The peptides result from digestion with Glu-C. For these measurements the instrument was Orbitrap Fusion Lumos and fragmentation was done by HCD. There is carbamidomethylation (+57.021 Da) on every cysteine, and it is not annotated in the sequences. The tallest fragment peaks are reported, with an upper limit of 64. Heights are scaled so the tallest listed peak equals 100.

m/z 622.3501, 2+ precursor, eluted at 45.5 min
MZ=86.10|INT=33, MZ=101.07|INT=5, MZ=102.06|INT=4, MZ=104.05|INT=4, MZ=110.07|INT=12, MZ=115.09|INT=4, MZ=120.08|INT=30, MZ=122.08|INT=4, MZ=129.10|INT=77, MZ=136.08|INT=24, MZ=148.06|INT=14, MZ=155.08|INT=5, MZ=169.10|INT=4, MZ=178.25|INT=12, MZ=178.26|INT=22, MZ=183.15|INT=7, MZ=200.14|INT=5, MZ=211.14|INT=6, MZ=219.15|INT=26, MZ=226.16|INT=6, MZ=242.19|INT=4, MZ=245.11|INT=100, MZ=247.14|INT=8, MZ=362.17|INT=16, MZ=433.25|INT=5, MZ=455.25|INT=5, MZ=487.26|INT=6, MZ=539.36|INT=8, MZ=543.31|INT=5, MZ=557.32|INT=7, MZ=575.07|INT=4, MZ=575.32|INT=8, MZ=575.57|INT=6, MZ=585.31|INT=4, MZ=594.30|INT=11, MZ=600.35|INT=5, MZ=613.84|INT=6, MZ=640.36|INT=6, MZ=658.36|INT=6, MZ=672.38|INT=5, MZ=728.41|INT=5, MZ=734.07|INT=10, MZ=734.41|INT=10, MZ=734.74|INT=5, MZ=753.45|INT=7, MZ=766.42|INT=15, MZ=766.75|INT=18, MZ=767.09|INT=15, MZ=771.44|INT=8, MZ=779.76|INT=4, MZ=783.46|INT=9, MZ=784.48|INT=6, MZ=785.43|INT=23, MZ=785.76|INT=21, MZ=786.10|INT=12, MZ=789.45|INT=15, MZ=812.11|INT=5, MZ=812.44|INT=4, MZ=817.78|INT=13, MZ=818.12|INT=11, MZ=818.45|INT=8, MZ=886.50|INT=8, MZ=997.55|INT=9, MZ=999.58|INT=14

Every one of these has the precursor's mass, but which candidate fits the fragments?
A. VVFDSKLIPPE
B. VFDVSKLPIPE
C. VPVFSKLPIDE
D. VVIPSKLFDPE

B, peptide VFDVSKLPIPE. Matching the b and y ions to the spectrum gives 6 for A, 10 for B, 1 for C and 3 for D.

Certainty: 0.99
Labelled peaks:
86.10: imm L/I
102.06: imm E
120.08: imm F
148.06: y1
183.15: internal LP-CO
211.14: internal LP
219.15: a2
242.19: internal KL
245.11: y2
247.14: b2
362.17: b3
455.25: y4
613.84: prec-NH3^2
658.36: b6-H2O
771.44: b7-H2O
783.46: y7
789.45: b7
886.50: b8
997.55: y9
999.58: b9